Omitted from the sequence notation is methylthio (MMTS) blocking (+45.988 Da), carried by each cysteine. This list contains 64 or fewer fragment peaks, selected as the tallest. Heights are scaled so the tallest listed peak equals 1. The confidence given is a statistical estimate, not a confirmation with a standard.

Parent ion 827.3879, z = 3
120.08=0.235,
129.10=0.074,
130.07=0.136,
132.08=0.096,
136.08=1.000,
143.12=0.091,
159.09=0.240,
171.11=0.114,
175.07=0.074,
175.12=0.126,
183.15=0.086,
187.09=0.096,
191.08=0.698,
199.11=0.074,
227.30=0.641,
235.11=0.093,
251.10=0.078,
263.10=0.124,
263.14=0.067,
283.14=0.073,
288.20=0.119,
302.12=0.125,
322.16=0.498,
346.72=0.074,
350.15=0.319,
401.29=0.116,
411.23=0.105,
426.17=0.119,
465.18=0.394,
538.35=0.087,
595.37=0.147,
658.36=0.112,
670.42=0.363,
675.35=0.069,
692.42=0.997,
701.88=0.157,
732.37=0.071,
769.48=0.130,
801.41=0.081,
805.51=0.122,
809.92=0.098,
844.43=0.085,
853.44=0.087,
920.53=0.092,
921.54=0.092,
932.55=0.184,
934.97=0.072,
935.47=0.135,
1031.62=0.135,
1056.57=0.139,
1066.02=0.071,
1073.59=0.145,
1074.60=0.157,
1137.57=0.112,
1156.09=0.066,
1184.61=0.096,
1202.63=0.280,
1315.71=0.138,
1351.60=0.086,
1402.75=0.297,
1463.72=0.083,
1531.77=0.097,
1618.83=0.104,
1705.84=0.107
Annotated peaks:
- y(1), 175.12
- y(2), 288.20
- y(3), 401.29
- y(4), 538.35
- y(5), 595.37
- y(6), 692.42
- y(6)++, 346.72
- y(7), 805.51
- y(8), 920.53
- y(9), 1073.59
- y(10), 1202.63
- y(11), 1315.71
- y(11)++, 658.36
- y(12), 1402.75
- y(12)++, 701.88
- y(14), 1618.83
- y(14)++, 809.92
- y(15), 1705.84
- y(15)++, 853.44
- y(16)++, 934.97
- y(18)++, 1066.02
- b(2), 350.15
- b(3), 465.18
- y(9)-NH3, 1056.57
- y(15)-H2O++, 844.43
- a(2), 322.16
- int. SS, 175.07
- int. DF-CO, 235.11
- int. YS, 251.10
- int. DF, 263.10
- int. WD, 302.12
- int. DFY, 426.17
- immonium F, 120.08
- immonium Y, 136.08
- immonium W, 159.09
- y(8) 13C, 921.54
- y(16)++ 13C, 935.47
ID: YWDFYSSESLEH(+15.99)DLPGHLLR - 0.90
PTMs: oxidation on H12; Precursor mass error: -1.0 ppm; Backbone bonds with an ion: 17 of 19; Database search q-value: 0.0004; Order not fixed by the main ion series: Y1-W2, S7-E8

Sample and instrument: Sampled organism(s): Arabidopsis thaliana. Sample details: strain: Col-0; material: seedlings, 7-day-old; extract: streptavidin pull-down of biotinylated proteins, on-bead trypsin digest. The peptides come from proteins digested with trypsin. Which instrument and fragmentation? Orbitrap Exploris 480 and HCD.